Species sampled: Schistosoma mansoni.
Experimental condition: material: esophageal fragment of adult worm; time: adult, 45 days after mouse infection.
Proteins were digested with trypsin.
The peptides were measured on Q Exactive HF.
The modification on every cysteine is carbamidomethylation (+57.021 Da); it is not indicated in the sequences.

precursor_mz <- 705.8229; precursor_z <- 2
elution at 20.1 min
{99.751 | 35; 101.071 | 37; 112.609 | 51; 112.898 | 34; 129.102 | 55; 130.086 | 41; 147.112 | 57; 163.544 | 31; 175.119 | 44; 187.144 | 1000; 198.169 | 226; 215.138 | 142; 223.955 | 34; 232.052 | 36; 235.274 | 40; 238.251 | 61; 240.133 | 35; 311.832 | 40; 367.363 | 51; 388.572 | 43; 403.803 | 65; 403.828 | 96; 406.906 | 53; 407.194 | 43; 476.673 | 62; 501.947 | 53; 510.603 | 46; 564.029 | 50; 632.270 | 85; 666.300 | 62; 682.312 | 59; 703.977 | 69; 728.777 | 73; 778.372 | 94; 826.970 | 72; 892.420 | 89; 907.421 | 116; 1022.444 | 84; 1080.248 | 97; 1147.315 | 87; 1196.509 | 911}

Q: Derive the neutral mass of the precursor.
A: The neutral mass is 1409.631 Da, from (m/z − 1.00728) × 2.

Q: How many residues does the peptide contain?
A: Residue count: 12.

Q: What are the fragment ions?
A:
m/z 187.144: a2
m/z 1196.509: y10
m/z 215.138: b2
m/z 907.421: y7
m/z 778.372: y6
m/z 632.270: y5-H2O
m/z 1022.444: y8
m/z 147.112: y1
m/z 129.102: y1-H2O
m/z 407.194: y3
m/z 130.086: y1-NH3
m/z 101.071: Imm-Q

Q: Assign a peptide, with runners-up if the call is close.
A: TISSDEKQDMEK (99%)

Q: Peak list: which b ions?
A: b2.

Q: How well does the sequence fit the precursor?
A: The m/z calculates to 705.8245, so the error is -2.3 ppm.